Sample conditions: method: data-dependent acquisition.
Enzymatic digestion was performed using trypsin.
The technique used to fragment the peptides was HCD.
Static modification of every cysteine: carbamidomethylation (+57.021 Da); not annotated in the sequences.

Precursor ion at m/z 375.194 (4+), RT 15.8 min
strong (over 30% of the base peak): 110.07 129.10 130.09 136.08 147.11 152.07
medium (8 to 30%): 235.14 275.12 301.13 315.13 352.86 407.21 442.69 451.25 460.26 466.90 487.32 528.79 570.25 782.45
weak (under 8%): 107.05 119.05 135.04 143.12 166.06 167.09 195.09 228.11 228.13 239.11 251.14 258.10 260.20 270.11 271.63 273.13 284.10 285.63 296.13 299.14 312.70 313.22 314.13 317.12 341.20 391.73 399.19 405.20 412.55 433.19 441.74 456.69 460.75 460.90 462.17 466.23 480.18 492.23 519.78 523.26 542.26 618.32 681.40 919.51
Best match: no confident match